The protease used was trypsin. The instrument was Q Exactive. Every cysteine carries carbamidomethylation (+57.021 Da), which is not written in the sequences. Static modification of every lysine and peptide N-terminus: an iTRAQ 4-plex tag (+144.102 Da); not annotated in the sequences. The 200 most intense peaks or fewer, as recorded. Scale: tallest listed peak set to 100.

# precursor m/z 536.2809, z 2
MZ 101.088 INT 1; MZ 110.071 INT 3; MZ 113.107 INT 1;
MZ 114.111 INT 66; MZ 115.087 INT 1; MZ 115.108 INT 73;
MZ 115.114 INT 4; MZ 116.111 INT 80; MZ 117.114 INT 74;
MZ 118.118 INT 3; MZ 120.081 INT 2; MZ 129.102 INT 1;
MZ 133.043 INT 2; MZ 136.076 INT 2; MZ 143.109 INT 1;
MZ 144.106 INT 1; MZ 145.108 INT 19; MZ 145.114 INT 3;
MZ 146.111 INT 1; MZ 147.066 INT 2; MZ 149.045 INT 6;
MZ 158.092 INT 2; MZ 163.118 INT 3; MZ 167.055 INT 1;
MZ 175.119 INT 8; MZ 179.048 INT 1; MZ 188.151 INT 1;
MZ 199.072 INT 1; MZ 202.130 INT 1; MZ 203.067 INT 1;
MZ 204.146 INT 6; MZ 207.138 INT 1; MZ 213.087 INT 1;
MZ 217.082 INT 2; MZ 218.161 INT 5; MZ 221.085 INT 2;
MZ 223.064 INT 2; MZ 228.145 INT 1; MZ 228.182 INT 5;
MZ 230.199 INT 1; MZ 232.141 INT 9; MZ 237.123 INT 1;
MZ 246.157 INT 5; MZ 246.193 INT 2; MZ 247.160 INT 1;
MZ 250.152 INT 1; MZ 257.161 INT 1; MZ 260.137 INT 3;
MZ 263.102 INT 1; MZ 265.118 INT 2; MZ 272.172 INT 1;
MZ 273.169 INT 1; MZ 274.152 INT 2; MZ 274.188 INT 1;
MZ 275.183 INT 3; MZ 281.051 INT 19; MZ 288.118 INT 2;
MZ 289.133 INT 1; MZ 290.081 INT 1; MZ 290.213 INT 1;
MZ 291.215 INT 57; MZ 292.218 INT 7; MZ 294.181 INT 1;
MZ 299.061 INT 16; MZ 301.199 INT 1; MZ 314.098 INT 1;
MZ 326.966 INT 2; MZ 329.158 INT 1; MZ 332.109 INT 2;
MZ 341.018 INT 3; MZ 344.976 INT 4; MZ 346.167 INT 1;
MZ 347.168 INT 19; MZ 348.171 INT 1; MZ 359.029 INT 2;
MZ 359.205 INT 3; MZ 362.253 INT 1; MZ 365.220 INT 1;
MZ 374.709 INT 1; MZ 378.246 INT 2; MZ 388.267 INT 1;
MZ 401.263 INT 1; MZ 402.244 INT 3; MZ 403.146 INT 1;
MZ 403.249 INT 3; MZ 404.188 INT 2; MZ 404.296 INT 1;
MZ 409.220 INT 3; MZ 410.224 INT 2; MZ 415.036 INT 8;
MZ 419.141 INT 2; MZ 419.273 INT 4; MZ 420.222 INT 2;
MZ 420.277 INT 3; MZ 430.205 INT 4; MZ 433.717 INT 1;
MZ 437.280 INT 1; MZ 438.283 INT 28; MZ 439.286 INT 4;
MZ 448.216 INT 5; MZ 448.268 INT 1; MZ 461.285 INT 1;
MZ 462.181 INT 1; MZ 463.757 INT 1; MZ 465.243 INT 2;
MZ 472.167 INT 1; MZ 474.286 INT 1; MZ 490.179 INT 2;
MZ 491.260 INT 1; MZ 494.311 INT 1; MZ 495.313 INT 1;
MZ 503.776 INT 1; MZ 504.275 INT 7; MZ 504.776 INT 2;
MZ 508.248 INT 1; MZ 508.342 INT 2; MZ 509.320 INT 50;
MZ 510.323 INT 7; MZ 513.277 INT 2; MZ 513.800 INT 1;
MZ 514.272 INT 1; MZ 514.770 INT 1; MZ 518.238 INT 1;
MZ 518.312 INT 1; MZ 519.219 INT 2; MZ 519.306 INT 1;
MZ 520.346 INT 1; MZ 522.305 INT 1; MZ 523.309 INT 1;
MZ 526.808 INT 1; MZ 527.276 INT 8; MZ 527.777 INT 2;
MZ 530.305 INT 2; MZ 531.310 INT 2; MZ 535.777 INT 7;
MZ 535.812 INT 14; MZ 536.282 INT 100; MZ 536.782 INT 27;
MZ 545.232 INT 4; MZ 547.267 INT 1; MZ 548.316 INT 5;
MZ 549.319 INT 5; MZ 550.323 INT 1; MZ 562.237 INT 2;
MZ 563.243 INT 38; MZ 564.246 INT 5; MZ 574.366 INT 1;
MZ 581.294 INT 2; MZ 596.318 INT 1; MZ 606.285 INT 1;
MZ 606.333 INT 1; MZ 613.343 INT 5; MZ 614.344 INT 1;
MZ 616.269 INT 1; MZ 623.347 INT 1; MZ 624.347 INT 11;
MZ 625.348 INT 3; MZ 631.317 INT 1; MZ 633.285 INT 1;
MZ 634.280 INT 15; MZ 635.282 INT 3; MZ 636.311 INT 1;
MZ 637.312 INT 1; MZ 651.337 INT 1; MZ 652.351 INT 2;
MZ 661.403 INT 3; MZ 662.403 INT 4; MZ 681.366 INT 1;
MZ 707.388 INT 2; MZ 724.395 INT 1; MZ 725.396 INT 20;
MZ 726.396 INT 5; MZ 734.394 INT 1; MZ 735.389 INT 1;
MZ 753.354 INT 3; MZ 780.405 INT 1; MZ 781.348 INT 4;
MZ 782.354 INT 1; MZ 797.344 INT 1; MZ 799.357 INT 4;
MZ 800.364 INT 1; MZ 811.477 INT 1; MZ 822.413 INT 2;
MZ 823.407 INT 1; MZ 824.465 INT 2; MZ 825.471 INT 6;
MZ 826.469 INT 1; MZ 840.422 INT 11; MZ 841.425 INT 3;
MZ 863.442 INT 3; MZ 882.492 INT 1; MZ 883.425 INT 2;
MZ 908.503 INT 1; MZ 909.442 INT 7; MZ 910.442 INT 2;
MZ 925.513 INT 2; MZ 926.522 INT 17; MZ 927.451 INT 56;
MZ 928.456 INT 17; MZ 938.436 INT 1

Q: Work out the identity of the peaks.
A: 536.282 [precursor^2+] | 116.111 [reporter ion] | 117.114 [reporter ion] | 115.108 [reporter ion] | 114.111 [reporter ion] | 291.215 [y1] | 509.320 [y3] | 563.243 [b4] | 438.283 [y2] | 536.782 [precursor^2+ isotope] | 725.396 [y5] | 347.168 [b2] | 145.108 [cleaved tag] | 634.280 [b5] | 840.422 [y6] | 624.347 [y4] | 232.141 [b1] | 527.276 [precursor-18^2+] | 510.323 [y3 isotope] | 292.218 [y1 isotope] | 204.146 [a1] | 564.246 [b4 isotope] | 726.396 [y5 isotope] | 448.216 [b3] | 430.205 [b3-18] | 545.232 [b4-18] | 781.348 [b6] | 439.286 [y2 isotope] | 115.114 [reporter ion] | 635.282 [b5 isotope] | 753.354 [a6] | 118.118 [reporter ion isotope] | 841.425 [y6 isotope] | 625.348 [y4 isotope] | 420.222 [a3] | 288.118 [internal TDA] | 527.777 [precursor-18^2+ isotope] | 332.109 [internal DTD] | 120.081 [immonium F] | 217.082 [internal DT] | 707.388 [y5-18] | 822.413 [y6-18] | 146.111 [cleaved tag isotope] | 606.285 [a5] | 314.098 [internal DTD-18] | 403.146 [internal DTDA] | 329.158 [b2-18] | 348.171 [b2 isotope] | 616.269 [b5-18] | 782.354 [b6 isotope] | 199.072 [internal DT-18] | 274.188 [y1-17] | 606.333 [y4-18]

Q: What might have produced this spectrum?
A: SDTDAFK
Reliability: confident
Next best: none found